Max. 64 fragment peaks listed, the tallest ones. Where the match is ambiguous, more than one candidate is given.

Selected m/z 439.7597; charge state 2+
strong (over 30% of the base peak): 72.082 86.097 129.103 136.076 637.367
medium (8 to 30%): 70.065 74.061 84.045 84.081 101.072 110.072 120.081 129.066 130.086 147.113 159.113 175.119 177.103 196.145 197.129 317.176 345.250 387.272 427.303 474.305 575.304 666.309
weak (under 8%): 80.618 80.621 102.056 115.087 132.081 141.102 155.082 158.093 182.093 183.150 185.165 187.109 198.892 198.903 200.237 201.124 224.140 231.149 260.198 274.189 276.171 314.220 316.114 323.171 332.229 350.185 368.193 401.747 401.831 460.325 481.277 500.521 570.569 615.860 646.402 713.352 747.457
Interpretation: QIYSIVR
Assignment confidence: 99%
Alternative assignments: none
Precursor mass error: +3.1 ppm
Share of listed intensity explained: 44%
Bonds covered: 5 of 6
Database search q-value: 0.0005
Precursor neutral mass: 877.505 Da
Fragment matches:
m/z 72.08: V immonium
m/z 84.05: Q-NH3 immonium
m/z 86.10: L/I immonium
m/z 101.07: a1
m/z 136.08: Y immonium
m/z 158.09: y1-NH3
m/z 175.12: y1
m/z 201.12: internal-SI
m/z 224.14: b2-H2O
m/z 274.19: y2
m/z 387.27: y3
m/z 474.31: y4
m/z 637.37: y5

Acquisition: Material from Schistosoma mansoni was analysed. Sample details: material: esophageal fragment; time: adult, 45 days after mouse infection. The peptides come from proteins digested with trypsin.